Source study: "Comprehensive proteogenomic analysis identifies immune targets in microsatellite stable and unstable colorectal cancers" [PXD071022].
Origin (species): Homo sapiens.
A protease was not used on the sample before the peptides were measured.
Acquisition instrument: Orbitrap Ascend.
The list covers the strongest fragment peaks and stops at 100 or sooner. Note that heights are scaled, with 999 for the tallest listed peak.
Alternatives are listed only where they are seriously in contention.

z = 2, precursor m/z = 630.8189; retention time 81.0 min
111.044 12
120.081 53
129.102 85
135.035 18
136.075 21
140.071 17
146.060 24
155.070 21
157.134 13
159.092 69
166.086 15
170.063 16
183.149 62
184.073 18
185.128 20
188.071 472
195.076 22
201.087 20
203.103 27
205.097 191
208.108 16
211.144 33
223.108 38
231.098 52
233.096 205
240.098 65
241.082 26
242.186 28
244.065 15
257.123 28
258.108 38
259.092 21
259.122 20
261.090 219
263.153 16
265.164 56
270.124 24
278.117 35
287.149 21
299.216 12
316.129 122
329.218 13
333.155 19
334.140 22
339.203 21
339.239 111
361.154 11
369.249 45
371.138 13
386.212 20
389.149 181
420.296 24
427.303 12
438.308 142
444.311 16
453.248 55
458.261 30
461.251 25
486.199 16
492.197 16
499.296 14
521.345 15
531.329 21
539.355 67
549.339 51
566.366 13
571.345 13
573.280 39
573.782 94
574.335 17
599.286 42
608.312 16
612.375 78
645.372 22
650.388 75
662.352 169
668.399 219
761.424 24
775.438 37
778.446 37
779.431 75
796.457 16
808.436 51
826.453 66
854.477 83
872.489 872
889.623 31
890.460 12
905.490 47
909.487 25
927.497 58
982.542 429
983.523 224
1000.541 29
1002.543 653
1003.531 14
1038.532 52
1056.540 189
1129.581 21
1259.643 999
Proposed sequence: MEQPIKVTEW
Conf.: 0.99
Close rivals: none close
Modified residues: none; Molecular formula: C57H89N13O17S; Precursor mass error: +1.0 ppm; Cleavages seen: 8 of 9; Measured neutral mass: 1259.623 Da; Residues whose order the peaks leave open: K6-V7
Ion assignments:
- 872.489: y7
- 982.542: y8-H2O
- 983.523: y8-NH3
- 261.090: b2
- 668.399: internal-PIKVTE
- 233.096: a2
- 205.097: y1
- 1056.540: b9
- 389.149: b3
- 662.352: y5
- 438.308: internal-PIKV
- 316.129: y2-H2O
- 339.239: internal-PIK
- 854.477: y7-H2O
- 159.092: imm W
- 539.355: internal-PIKVT
- 826.453: b7
- 240.098: internal-EQ-H2O
- 183.149: internal-PI-CO
- 927.497: b8
- 231.098: internal-TE
- 1038.532: b9-H2O
- 808.436: b7-H2O
- 599.286: b5
- 258.108: internal-EQ
- 775.438: y6
- 211.144: internal-PI
- 458.261: internal-KVTE
- 1000.541: y8
- 242.186: internal-IK
- 203.103: internal-TE-CO
- 909.487: b8-H2O
- 334.140: y2
- 1129.581: y9
- 339.203: internal-QPI
- 486.199: b4
- 371.138: b3-H2O
- 329.218: internal-KVT
- 361.154: a3